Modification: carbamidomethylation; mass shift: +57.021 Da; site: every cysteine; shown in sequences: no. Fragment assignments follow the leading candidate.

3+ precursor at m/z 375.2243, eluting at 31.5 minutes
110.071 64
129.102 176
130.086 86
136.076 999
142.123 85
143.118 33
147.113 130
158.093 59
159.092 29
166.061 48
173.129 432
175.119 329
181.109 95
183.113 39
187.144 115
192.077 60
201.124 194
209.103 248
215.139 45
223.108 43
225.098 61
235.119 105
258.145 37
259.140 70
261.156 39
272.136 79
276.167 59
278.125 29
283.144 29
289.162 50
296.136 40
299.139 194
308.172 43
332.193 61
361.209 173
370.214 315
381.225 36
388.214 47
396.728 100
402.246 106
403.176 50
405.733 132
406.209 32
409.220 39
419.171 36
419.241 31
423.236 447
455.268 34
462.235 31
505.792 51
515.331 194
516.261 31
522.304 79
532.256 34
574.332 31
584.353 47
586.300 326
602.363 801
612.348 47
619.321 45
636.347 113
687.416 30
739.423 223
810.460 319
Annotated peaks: {"y_1": 175.12, "y_2": 289.16, "y_3": 402.25, "y_4": 515.33, "y_5": 602.36, "y_6": 739.42, "y_6++": 370.21, "y_7": 810.46, "y_7++": 405.73, "y_8++": 455.27, "y_9++": 505.79, "b_2": 215.14, "b_5": 522.30, "y_1-NH3": 158.09, "y_2-NH3": 272.14, "y_5-H2O": 584.35, "y_6-H2O++": 361.21, "y_7-H2O++": 396.73, "a_2": 187.14, "int TV-CO": 173.13, "int AH-CO": 181.11, "int TV-H2O": 183.11, "int TV": 201.12, "int AH": 209.10, "int HS": 225.10, "int AHS-H2O": 278.13, "int AHS": 296.14, "int VAH": 308.17, "int TVAH": 409.22, "imm. H": 110.07}
What it could be:
1. ITVAHSLINR - very strong, 99%
Modified residues: none
Elemental formula: C49H86N16O14
Matched intensity: 55%
Cleavages seen: 9 of 9
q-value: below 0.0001
Stretches of unproven order: none

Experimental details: Organisms in this study: Sulfurospirillum multivorans and Sulfurospirillum cavolei NBRC 109482. Recorded for this sample: material: cells; extract: crude extract, short SDS gel cleanup. Enzymatic digestion was performed using trypsin. Acquired on Orbitrap Fusion with HCD.